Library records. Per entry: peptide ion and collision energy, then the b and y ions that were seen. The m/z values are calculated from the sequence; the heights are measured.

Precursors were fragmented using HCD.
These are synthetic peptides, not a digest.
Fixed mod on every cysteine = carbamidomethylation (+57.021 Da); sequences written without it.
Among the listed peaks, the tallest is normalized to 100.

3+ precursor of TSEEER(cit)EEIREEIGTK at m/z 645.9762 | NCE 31
(147.113;17) = y1
(189.087;98) = b2
(248.160;12) = y2
(305.182;32) = y3
(318.130;10) = b3
(416.730;9) = y7(2+)
(418.266;26) = y4
(447.172;8) = b4
(473.272;32) = y8(2+)
(537.793;28) = y9(2+)
(547.309;5) = y5
(576.215;3) = b5
(602.314;69) = y10(2+)
(676.351;4) = y6
(680.857;40) = y11(2+)
(745.378;56) = y12(2+)
(809.900;83) = y13(2+)
(832.452;8) = y7
(874.421;100) = y14(2+)
(917.937;40) = y15(2+)
(945.536;5) = y8
(1074.579;6) = y9
(1203.622;10) = y10

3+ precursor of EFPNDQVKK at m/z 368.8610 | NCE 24
(147.113;6) = y1
(275.208;3) = y2
(277.118;1) = b2
(366.206;8) = y6(2+)
(374.276;2) = y3
(414.732;100) = y7(2+)
(488.267;2) = y8(2+)
(502.335;2) = y4
(617.362;6) = y5
(731.405;11) = y6

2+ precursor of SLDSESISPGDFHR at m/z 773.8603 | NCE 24
(175.119;9) = y1
(201.123;8) = b2
(312.178;5) = y2
(316.150;11) = b3
(403.182;8) = b4
(459.246;11) = y3
(508.251;2) = y9(2+)
(532.225;8) = b5
(616.289;12) = y11(2+)
(619.257;13) = b6
(631.295;5) = y5
(673.802;22) = y12(2+)
(728.347;80) = y6
(732.341;9) = b7
(815.379;100) = y7
(819.373;16) = b8
(928.464;23) = y8
(1015.496;42) = y9
(1144.538;9) = y10
(1231.570;10) = y11
(1346.597;10) = y12
(1372.602;4) = b13

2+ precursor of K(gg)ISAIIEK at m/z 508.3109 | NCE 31
(147.113;17) = y1
(276.155;20) = y2
(356.229;11) = b2
(389.239;18) = y3
(443.261;4) = b3
(502.324;6) = y4
(514.298;9) = b4
(573.361;8) = y5
(627.382;16) = b5
(660.393;100) = y6
(740.466;7) = b6
(773.477;21) = y7
(869.509;3) = b7

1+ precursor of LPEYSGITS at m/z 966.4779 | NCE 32
(207.098;11) = y2
(211.144;34) = b2
(340.187;76) = b3
(464.235;3) = y5
(503.250;32) = b4
(590.282;23) = b5
(627.298;10) = y6
(647.304;100) = b6
(760.388;35) = b7
(853.394;26) = y8
(861.435;10) = b8

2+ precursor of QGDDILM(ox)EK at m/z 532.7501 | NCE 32
(147.113;17) = y1
(186.087;5) = b2
(276.155;25) = y2
(301.114;2) = b3
(416.141;3) = b4
(423.191;55) = y3
(536.275;100) = y4
(649.359;29) = y5
(764.386;15) = y6
(879.413;12) = y7
(936.434;15) = y8

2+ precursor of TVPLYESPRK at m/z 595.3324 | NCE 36
(147.113;2) = y1
(201.123;10) = b2
(298.176;1) = b3
(390.206;7) = y6(2+)
(400.267;6) = y3
(446.748;8) = y7(2+)
(487.299;22) = y4
(495.274;48) = y8(2+)
(616.341;25) = y5
(779.405;100) = y6
(892.489;36) = y7
(989.541;57) = y8

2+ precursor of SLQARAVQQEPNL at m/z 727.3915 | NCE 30
(132.102;1) = y1
(201.123;13) = b2
(246.145;16) = y2
(329.182;2) = b3
(343.198;97) = y3
(427.746;3) = b8(2+)
(472.240;5) = y4
(491.775;6) = b9(2+)
(556.296;9) = b10(2+)
(627.357;4) = b6
(726.426;20) = b7
(854.484;22) = b8
(982.543;20) = b9
(1111.585;100) = b10
(1125.601;3) = y10

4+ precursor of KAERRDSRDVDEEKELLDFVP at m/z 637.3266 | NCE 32
(116.071;100) = y1
(215.139;6) = y2
(329.182;2) = b3
(378.709;9) = b6(2+)
(443.560;6) = b11(3+)
(500.276;2) = b8(2+)
(529.589;2) = b13(3+)
(557.789;7) = b9(2+)
(572.287;8) = b14(3+)
(615.301;8) = b15(3+)
(652.996;10) = b16(3+)
(664.837;13) = b11(2+)
(690.691;11) = b17(3+)
(729.033;18) = b18(3+)
(729.358;27) = b12(2+)
(740.041;1) = y18(3+)
(756.411;3) = b6
(774.377;2) = y13(2+)
(778.056;30) = b19(3+)
(793.880;3) = b13(2+)
(811.079;14) = b20(3+)
(857.927;2) = b14(2+)
(922.448;3) = b15(2+)
(978.990;2) = b16(2+)
(1093.046;1) = b18(2+)

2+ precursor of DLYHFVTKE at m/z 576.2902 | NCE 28
(148.060;43) = y1
(229.118;43) = b2
(276.155;57) = y2
(377.203;47) = y3
(380.703;47) = y6(2+)
(392.182;9) = b3
(438.716;2) = b7(2+)
(462.235;100) = y7(2+)
(476.271;28) = y4
(502.764;14) = b8(2+)
(518.777;35) = y8(2+)
(529.241;57) = b4
(623.340;59) = y5
(676.309;60) = b5
(760.399;73) = y6
(775.377;83) = b6
(876.425;71) = b7
(923.462;41) = y7
(1004.520;11) = b8